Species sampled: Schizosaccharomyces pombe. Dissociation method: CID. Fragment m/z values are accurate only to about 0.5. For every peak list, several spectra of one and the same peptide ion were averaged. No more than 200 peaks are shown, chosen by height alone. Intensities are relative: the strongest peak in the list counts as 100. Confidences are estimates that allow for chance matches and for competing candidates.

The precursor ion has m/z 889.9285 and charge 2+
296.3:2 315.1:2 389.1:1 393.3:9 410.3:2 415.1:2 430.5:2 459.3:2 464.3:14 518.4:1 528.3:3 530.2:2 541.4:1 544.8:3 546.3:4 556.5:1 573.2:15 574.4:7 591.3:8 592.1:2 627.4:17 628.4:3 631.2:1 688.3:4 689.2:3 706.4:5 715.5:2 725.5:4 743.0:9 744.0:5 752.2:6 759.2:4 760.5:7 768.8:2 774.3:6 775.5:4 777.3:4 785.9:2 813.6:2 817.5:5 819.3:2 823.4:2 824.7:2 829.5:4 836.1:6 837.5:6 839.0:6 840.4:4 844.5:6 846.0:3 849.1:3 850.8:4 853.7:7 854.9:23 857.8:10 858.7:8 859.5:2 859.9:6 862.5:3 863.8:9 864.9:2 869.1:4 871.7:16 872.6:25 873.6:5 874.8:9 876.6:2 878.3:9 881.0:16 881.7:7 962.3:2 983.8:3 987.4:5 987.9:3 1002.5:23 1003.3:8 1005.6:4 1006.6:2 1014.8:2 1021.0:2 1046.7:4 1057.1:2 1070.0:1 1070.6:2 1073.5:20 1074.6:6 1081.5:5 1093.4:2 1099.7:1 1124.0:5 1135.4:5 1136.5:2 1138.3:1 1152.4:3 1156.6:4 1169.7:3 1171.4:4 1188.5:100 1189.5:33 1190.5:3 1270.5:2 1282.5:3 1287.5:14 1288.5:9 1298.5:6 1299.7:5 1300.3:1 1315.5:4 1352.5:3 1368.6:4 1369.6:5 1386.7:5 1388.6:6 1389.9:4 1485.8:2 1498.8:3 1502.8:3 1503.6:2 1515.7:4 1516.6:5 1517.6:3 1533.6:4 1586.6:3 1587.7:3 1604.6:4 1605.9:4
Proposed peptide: LYNTVDANNFYAFAR (prob. 0.99)
PTMs: none
Chemical formula: C82H115N21O24
Intensity explained: 50%
Bond coverage: 10 of 14
From protein: Pre-mRNA-splicing factor cwf10 (cwf10, O94316)
Position in protein: 495-509
Residues whose order the peaks leave open: L1-Y2, F13-R15
Annotated peaks: 393.3 = y3; 464.3 = y4; 627.4 = y5; 774.3 = y6; 1002.5 = y8; 1073.5 = y9; 1188.5 = y10; 1287.5 = y11; 1388.6 = y12; 1502.8 = y13; 591.3 = b5; 706.4 = b6; 777.3 = b7; 1005.6 = b9; 1315.5 = b11; 1386.7 = b12; 743.0 = y13-18^2+; 573.2 = b5-18; 688.3 = b6-18; 987.4 = b9-18; 1298.5 = b11-17; 1368.6 = b12-18; 1369.6 = b12-17; 1515.7 = b13-18; 1516.6 = b13-17; 1587.7 = b14-17; 881.0 = precursor-18^2+; 628.4 = y5 isotope; 1006.6 = b9 isotope; 1074.6 = y9 isotope; 1189.5 = y10 isotope; 1288.5 = y11 isotope; 1299.7 = b11-17 isotope; 1517.6 = b13-17 isotope